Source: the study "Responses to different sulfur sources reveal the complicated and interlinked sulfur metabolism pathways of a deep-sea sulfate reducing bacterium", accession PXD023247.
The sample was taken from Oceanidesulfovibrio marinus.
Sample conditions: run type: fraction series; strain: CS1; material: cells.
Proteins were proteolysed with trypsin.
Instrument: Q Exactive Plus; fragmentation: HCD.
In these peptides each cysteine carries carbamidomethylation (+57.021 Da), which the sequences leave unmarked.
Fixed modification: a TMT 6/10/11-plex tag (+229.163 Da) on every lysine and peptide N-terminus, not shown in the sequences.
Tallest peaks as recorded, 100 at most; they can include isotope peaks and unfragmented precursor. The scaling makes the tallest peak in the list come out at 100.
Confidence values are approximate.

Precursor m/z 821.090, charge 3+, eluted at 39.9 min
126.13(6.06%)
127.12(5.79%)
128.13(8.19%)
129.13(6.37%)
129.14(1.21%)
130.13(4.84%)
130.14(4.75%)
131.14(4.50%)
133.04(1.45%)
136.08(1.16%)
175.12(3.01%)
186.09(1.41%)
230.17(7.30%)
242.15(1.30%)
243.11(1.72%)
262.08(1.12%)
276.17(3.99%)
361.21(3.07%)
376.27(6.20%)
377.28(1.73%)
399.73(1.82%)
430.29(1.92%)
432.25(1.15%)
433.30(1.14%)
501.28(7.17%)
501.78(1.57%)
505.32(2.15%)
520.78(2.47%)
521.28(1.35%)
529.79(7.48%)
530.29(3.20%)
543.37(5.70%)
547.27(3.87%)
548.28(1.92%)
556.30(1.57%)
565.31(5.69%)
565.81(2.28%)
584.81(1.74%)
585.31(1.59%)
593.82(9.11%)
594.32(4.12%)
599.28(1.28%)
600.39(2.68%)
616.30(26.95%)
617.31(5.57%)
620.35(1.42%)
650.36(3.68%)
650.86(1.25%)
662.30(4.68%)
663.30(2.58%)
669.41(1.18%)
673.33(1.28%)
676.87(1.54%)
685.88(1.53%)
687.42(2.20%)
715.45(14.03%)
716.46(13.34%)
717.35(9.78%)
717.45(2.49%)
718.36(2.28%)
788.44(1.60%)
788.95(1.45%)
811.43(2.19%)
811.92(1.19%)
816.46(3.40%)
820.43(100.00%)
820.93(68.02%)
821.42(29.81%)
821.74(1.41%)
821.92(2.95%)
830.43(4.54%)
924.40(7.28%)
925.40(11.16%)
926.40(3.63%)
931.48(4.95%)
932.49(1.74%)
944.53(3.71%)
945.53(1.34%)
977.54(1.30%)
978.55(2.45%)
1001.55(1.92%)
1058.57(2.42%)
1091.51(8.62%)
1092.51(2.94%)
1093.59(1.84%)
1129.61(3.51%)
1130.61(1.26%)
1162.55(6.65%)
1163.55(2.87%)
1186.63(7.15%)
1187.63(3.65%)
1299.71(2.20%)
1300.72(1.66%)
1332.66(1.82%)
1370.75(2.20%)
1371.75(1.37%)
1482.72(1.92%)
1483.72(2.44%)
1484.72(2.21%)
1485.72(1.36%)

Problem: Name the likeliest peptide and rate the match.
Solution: SLLGSEQGGAGLACTLTPGGETR (high, 99%)

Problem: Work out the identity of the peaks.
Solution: 126.13 is reporter, 127.12 is reporter, 128.13 is reporter, 129.13 is reporter, 129.14 is reporter, 130.13 is reporter, 130.14 is reporter, 131.14 is reporter, 133.04 is immonium C(cam), 175.12 is y1, 186.09 is int(QG), 230.17 is tag ion, 242.15 is int(AGL), 243.11 is int(QGG), 262.08 is int(CT), 276.17 is y2, 430.29 is b2, 543.37 is b3, 599.28 is y6-NH3, 600.39 is b4, 616.30 is y6, 617.31 is y6+i, 669.41 is b5-H2O, 687.42 is b5, 717.35 is y7, 718.36 is y7+i, 816.46 is b6, 830.43 is y8, 931.48 is y9, 932.49 is y9+i, 944.53 is b7, 945.53 is b7+i, 1001.55 is b8, 1058.57 is b9, 1091.51 is y10, 1092.51 is y10+i, 1129.61 is b10, 1130.61 is b10+i, 1162.55 is y11, 1163.55 is y11+i, 1186.63 is b11, 1187.63 is b11+i, 1299.71 is b12, 1300.72 is b12+i, 1332.66 is y13, 1370.75 is b13, 1371.75 is b13+i

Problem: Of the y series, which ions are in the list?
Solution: y1, y2, y6, y7, y8, y9, y10, y11 and y13.

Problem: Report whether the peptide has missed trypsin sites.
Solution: None present.

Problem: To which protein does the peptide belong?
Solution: histidine kinase (E8L03_14565, A0ABX6NKB1), residues 65 to 87; it is shared, with other genes numbering 1.

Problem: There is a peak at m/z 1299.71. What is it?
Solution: Ion: b12. m/z: 1299.71. Corresponds to the first 12 residues (SLLGSEQGGAGL), charge 1+.